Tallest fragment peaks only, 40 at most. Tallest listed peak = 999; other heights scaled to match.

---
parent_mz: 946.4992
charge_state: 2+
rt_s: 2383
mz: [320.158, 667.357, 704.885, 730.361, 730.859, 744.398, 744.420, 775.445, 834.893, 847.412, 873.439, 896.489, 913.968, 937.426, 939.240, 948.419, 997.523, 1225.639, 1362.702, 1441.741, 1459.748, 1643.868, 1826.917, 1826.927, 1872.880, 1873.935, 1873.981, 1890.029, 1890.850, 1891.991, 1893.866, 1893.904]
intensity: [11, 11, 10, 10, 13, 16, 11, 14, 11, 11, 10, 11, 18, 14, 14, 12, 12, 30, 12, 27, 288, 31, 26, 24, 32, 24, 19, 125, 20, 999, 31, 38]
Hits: {"TFAIPHGGGGPGVGPIC[Carbamidomethyl]VAK": "90%"}
Calculated monoisotopic mass: 1890.9774 Da
Precursor error: +3.4 ppm
Backbone bonds with an ion: 7 of 19
Protein: glycine dehydrogenase (aminomethyl-transferring) (gcvP, A0A3M7TGG4)
Protein positions: 703-722
Organism: Chryseobacterium nematophagum
Order not fixed by the main ion series: T1-F2, G7-V13, G14-A19
Peak annotations: b3 320.158; b6 667.357; y7 744.398; b19++ 873.439; y14 1225.639; y15 1362.702; y16 1459.748; y18 1643.868; precursor 1891.991

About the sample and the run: This sample is of Chryseobacterium nematophagum origin. The sample: material: culture supernatant (secreted proteins); genotype: wild type; time: overnight culture; extract: TCA precipitation. Cleavage enzyme: trypsin. Instrument of acquisition: timsTOF HT.